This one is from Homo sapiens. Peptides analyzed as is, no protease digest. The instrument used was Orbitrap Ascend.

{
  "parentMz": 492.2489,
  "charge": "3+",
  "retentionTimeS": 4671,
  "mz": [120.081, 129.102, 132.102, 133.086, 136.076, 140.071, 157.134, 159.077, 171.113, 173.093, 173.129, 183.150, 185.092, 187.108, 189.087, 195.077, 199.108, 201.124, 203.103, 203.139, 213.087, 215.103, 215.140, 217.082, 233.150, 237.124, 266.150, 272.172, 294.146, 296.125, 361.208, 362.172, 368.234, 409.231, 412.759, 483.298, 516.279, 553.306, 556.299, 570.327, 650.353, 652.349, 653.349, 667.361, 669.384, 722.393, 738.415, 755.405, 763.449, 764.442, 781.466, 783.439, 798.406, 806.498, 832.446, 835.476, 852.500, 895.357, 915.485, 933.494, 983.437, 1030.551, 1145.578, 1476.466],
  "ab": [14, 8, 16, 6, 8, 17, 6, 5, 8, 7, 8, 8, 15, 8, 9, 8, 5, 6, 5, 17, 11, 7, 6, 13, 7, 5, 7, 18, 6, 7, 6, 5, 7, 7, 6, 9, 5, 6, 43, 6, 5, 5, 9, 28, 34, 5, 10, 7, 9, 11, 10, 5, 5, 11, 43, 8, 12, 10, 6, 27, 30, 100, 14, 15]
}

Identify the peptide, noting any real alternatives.
ETVDPTYIFHPR
Chance of being right: 0.99

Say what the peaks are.
y8+ = 1030.551; y6+ = 832.446; y4+ = 556.299; y5+ = 669.384; y7+ = 933.494; y2+ = 272.172; y9+ = 1145.578; Imm-F = 120.081; b2-H2O+ = 213.087; int TV-CO = 173.129; int VD-CO = 187.108; Imm-Y = 136.076; int PT-CO = 171.113; y3+ = 409.231; int VD = 215.103; y7-H2O+ = 915.485; int TV = 201.124; int PTY = 362.172; int PT = 199.108; a2+ = 203.103